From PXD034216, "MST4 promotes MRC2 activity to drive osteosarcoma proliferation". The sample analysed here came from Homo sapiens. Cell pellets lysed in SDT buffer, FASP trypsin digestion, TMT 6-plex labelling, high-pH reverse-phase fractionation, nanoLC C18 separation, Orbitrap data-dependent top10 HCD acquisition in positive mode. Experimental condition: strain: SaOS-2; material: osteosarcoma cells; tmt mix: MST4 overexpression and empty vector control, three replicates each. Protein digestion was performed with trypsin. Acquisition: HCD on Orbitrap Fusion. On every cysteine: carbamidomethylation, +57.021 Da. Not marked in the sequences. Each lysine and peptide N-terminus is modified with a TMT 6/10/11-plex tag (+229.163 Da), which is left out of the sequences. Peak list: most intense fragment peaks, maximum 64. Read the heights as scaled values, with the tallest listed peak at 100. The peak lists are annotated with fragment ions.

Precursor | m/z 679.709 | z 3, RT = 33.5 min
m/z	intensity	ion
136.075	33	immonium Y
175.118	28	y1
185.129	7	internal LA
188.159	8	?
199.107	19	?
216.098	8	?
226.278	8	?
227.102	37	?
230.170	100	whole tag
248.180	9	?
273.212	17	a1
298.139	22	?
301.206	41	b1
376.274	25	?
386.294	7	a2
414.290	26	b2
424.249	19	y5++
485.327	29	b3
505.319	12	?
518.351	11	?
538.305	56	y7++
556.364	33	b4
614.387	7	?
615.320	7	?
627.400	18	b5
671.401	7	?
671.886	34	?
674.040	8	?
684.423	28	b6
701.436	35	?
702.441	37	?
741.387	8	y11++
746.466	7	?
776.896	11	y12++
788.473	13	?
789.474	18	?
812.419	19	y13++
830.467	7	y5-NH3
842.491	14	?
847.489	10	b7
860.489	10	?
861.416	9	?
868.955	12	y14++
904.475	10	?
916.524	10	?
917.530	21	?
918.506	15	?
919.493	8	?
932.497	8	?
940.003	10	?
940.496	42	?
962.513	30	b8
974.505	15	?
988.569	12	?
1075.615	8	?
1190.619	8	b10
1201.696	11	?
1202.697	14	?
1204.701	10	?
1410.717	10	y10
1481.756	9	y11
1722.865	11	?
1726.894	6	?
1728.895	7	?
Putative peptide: ALAAAGYDVEKNNSR
How sure: 99%
Modified residues: only the fixed ones
Elemental formula: C82[13C]8H147N23[15N]2O28
Intensity explained: 49%
Precursor neutral mass: 2036.105 Da